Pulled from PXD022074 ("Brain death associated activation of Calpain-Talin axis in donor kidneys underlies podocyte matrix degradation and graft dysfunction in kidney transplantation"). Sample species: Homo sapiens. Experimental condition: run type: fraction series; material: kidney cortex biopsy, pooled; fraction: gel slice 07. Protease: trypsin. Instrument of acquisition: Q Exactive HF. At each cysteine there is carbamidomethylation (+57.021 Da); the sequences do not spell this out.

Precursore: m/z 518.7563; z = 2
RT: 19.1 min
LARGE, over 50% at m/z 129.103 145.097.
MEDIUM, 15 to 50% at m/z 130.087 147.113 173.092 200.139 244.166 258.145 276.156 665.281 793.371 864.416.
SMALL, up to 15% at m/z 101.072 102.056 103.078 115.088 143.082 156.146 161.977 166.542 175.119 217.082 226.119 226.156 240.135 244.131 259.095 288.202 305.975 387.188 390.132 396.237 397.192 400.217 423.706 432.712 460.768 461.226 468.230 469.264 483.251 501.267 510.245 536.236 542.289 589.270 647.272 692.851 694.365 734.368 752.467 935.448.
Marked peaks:
- 147.113: y1 +K
- 276.156: y2 +E
- 536.236: y4 +ME
- 665.281: y5 +E
- 793.371: y6 +K
- 397.192: y6 2+
- 864.416: y7 +A
- 432.712: y7 2+
- 935.448: y8 +A
- 468.230: y8 2+
- 173.092: b2 +TA
- 244.131: b3 +A
- 501.267: b5 +KE
- 129.103: y1-H2O
- 130.087: y1-NH3
- 258.145: y2-H2O
- 387.188: y3-H2O
- 647.272: y5-H2O
- 423.706: y7-H2O 2+
- 226.119: b3-H2O
- 483.251: b5-H2O
- 145.097: a2
- 510.245: parent-NH3 2+
- 115.088: internal-AA-CO
- 143.082: internal-AA
- 200.139: internal-AK
- 259.095: internal-EE
- 390.132: internal-EME
- 400.217: internal-AAKE
- 102.056: imm E
Proposed sequence: TAAKEMEEK (prob. 0.90)
PTMs: none | Elemental formula: C42H73N11O17S | Theoretical neutral mass: 1035.4907 Da | Mass error: +7.1 ppm | Explained intensity: 80% | Bond coverage: 7 of 8 | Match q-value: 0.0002 | Source protein: Ankycorbin (RAI14, Q9P0K7) | Organism: Homo sapiens | Precursor neutral mass: 1035.498 Da | Residues whose order the peaks leave open: M6-E7